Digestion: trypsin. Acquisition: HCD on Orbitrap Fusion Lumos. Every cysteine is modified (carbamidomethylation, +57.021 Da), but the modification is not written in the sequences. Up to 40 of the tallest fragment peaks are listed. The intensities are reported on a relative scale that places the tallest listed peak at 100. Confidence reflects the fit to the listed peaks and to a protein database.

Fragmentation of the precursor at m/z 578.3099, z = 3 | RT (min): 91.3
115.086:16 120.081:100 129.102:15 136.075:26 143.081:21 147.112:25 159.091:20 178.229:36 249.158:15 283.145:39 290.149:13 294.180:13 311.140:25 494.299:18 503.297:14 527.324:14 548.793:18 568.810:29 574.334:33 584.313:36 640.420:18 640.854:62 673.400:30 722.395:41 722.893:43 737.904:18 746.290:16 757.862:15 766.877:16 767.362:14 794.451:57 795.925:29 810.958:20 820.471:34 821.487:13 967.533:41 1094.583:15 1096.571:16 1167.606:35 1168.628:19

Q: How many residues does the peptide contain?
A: Length: 15 residues.

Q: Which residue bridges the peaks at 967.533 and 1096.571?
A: Peak-to-peak difference 129.038; matches glutamate (E), residue mass 129.043.

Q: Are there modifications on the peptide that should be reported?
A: No reportable modification.

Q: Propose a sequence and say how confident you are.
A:
* AAFYLAEFFVAEARK | 99%

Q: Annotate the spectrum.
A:
147.112: y1
503.297: y4
574.334: y5
673.400: y6
820.471: y7
967.533: y8
1096.571: y9
548.793: y9²⁺
1167.606: y10
584.313: y10²⁺
640.854: y11²⁺
722.395: y12²⁺
795.925: y13²⁺
143.081: b2
290.149: b3
129.102: y1-H2O
115.086: a2
283.145: internal FY-CO
311.140: internal FY
120.081: Imm-F
136.075: Imm-Y
722.893: y12²⁺ M+1

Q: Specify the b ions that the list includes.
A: b2 and b3.

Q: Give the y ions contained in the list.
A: y1, y4, y5, y6, y7, y8, y9, y10, y11, y12 and y13.

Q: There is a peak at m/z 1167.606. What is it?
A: The ion at m/z 1167.606 is y10, corresponding to the last 10 residues (AEFFVAEARK), charge 1+.